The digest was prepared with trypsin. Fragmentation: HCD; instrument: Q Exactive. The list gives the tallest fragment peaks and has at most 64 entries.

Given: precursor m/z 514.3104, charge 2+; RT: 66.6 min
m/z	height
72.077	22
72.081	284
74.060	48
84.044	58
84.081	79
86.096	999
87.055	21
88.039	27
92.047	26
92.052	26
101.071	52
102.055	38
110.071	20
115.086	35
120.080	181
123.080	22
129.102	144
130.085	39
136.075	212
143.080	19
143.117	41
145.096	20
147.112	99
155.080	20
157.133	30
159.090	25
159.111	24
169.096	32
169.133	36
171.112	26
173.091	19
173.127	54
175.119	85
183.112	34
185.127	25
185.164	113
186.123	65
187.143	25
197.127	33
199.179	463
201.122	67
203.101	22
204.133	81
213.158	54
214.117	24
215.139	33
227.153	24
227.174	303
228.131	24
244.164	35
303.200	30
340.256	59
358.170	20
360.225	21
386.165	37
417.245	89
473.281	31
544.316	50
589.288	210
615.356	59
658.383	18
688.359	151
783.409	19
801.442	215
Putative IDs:
1. LLLVGDGGVGK (50%)
2. LILVGDGGVGK (50%)
Precursor neutral mass: 1026.606 Da
Explained peaks (best match): 72.08 V immonium | 84.08 K-NH3 immonium | 86.10 L/I immonium | 88.04 D immonium | 129.10 y1-H2O | 130.09 y1-NH3 | 147.11 y1 | 185.16 int LV-CO | 186.12 y2-H2O | 199.18 a2 | 204.13 y2 | 213.16 int LV | 214.12 int GGV | 227.17 b2 | 303.20 y3 | 340.26 b3 | 360.23 y4 | 417.25 y5 | 589.29 y7 | 688.36 y8 | 801.44 y9